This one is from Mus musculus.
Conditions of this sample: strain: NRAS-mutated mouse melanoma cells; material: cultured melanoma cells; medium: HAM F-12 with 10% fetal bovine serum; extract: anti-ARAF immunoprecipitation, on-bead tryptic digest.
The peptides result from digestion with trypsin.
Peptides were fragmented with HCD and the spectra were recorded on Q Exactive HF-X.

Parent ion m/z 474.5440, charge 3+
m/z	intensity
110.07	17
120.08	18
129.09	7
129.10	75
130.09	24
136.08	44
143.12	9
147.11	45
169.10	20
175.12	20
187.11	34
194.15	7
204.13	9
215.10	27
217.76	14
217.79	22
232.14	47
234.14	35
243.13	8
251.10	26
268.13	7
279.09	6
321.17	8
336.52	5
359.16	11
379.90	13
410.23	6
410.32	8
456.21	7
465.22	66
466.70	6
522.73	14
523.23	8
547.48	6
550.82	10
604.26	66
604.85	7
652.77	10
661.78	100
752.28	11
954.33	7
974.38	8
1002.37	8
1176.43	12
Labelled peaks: y1-18 at 129.10, y1-17 at 130.09, immonium Y at 136.08, y1 at 147.11, a2 at 187.11, b2 at 215.10, y2 at 234.14, int(YS) at 251.10, int(DY) at 279.09, y3 at 321.17, int(DSR) at 359.16, y8-18^2 at 456.21, y8^2 at 465.22, y9^2 at 522.73, y10^2 at 604.26, y11-18^2 at 652.77, y11^2 at 661.78
Putative peptide: VDYDSRDYSSSK, probability 0.99
Modified residues: none | Molecular formula: C59H88N16O25 | Error: -0.3 ppm | Explained intensity: 65% | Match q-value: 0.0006 | From protein: E3 ubiquitin-protein ligase RBBP6 (Rbbp6, P97868) | Position in protein: 1476-1487 | Organism: Mus musculus | Precursor neutral mass: 1420.610 Da | Order not fixed by the main ion series: S5-S9